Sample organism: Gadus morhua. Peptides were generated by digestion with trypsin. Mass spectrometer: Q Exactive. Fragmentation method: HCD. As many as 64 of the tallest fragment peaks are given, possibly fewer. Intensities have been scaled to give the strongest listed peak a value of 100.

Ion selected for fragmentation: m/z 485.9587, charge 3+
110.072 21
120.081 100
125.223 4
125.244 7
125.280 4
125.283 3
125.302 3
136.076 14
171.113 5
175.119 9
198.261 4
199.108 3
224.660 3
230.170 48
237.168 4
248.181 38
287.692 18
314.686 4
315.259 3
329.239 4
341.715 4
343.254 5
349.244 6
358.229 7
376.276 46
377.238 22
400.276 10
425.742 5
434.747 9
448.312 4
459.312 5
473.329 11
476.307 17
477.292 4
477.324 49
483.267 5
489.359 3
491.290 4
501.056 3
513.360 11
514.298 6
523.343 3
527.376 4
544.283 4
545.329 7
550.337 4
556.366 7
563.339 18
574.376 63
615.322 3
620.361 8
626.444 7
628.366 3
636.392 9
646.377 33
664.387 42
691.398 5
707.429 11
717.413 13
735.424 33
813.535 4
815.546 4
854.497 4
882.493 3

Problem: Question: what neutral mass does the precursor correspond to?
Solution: 1454.854 Da [(m/z − 1.00728) × 3].

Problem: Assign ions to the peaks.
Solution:
mz,ion
120.081,immonium F
171.113,internal PT-CO
199.108,internal PT
230.170,cleaved tag
287.692,y3++
349.244,a1
376.276,y1
377.238,b1
448.312,a2
459.312,y2-H2O
476.307,b2
477.324,y2
545.329,b3-H2O
556.366,y3-H2O
563.339,b3
574.376,y3
636.392,a4
646.377,b4-H2O
664.387,b4
707.429,a5
717.413,b5-H2O
735.424,b5
854.497,a6
882.493,b6

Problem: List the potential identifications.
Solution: [+229.1629]-FVSTAFPTK[+229.1629] (prob. 0.99)